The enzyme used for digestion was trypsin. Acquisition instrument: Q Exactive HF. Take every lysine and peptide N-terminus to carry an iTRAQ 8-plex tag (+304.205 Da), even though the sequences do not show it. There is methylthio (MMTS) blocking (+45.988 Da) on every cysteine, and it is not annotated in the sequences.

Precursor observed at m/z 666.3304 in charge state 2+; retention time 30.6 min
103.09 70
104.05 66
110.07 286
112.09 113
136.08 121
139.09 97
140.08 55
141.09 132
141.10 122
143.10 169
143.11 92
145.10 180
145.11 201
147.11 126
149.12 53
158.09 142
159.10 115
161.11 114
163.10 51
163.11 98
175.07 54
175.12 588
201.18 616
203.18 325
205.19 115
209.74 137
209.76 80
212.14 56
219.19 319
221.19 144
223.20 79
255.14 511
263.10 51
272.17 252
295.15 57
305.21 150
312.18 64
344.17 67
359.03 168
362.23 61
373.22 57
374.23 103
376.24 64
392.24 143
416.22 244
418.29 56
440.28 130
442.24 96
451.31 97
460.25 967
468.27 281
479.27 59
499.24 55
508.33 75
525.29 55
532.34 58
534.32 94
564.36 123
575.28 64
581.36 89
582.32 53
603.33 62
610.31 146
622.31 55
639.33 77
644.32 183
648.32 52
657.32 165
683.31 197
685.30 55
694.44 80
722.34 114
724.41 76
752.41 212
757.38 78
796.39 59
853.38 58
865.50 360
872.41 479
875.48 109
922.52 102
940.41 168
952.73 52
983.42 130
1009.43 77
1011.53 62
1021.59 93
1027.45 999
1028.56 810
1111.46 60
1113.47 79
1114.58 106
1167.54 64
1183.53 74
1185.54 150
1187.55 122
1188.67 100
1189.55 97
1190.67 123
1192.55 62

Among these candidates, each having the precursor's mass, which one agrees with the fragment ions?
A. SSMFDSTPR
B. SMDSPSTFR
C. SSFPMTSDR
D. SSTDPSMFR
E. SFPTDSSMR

The answer is A. b and y ions that find a matching peak: 13 for A, 3 for B, 5 for C, 5 for D and 3 for E.

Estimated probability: 0.99
Fragment annotation: 175.12 (y1) | 272.17 (y2) | 373.22 (y3) | 460.25 (y4) | 575.28 (y5) | 722.34 (y6) | 853.38 (y7) | 940.41 (y8) | 392.24 (b1) | 479.27 (b2) | 610.31 (b3) | 757.38 (b4) | 872.41 (b5) | 158.09 (y1-NH3) | 255.14 (y2-NH3) | 442.24 (y4-H2O) | 582.32 (a3) | 657.32 (p-H2O(2+)) | 104.05 (immonium M) | 112.09 (immonium R-NH3) | 305.21 (cleaved tag)
Looks chimeric with: YILNNVHR, 2+, precursor 666.89. Ions: 312.18 (y2) | 525.29 (y4) | 581.36 (b2) | 639.33 (y5) | 694.44 (b3) | 752.41 (y6) | 865.50 (y7) | 1021.59 (b6)